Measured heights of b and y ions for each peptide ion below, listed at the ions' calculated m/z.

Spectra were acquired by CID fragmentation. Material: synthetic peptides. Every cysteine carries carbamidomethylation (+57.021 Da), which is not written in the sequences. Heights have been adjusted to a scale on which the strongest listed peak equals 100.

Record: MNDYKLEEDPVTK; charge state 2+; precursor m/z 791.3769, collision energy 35
[246.091,2.0] <b2>
[248.160,10.0] <y2>
[347.229,2.0] <y3>
[361.118,18.0] <b3>
[444.282,100.0] <y4>
[524.181,10.0] <b4>
[529.790,2.0] <y9++>
[559.309,15.0] <y5>
[611.322,9.0] <y10++>
[618.266,2.0] <b10++>
[652.276,5.0] <b5>
[668.835,13.0] <y11++>
[688.351,16.0] <y6>
[718.324,3.0] <b12++>
[725.857,9.0] <y12++>
[765.360,17.0] <b6>
[817.394,27.0] <y7>
[894.403,12.0] <b7>
[930.478,51.0] <y8>
[1023.445,14.0] <b8>
[1058.573,21.0] <y9>
[1138.472,81.0] <b9>
[1221.636,10.0] <y10>
[1334.593,10.0] <b11>
[1336.663,7.0] <y11>
[1435.641,4.0] <b12>

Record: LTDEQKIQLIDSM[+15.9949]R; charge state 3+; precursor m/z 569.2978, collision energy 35
[215.139,6.0] <b2>
[319.152,2.0] <y5++>
[330.166,2.0] <b3>
[375.694,2.0] <y6++>
[409.186,5.0] <y3>
[414.727,2.0] <b7++>
[439.724,4.0] <y7++>
[459.209,2.0] <b4>
[478.756,8.0] <b8++>
[496.266,3.0] <y8++>
[524.213,21.0] <y4>
[535.298,11.0] <b9++>
[560.313,8.0] <y9++>
[587.267,4.0] <b5>
[591.840,5.0] <b10++>
[624.342,6.0] <y10++>
[637.297,14.0] <y5>
[649.354,5.0] <b11++>
[688.864,12.0] <y11++>
[715.362,3.0] <b6>
[746.377,100.0] <y12++>
[750.381,12.0] <y6>
[796.901,23.0] <y13++>
[828.446,4.0] <b7>
[878.440,2.0] <y7>
[956.505,3.0] <b8>
[1069.589,2.0] <b9>

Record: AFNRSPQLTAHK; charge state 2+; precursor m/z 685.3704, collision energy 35
[284.172,12.5] <y2>
[337.174,3.6] <b6++>
[355.209,10.7] <y3>
[441.246,3.6] <y8++>
[456.257,14.3] <y4>
[457.746,3.6] <b8++>
[489.257,10.7] <b4>
[508.270,7.1] <b9++>
[519.296,3.6] <y9++>
[543.788,8.9] <b10++>
[569.341,10.7] <y5>
[576.289,17.9] <b5>
[612.318,62.5] <b11++>
[649.852,5.4] <y11++>
[673.342,3.6] <b6>
[794.452,12.5] <y7>
[801.400,16.1] <b7>
[881.484,12.5] <y8>
[914.484,23.2] <b8>
[1015.532,28.6] <b9>
[1086.569,100.0] <b10>
[1223.628,14.3] <b11>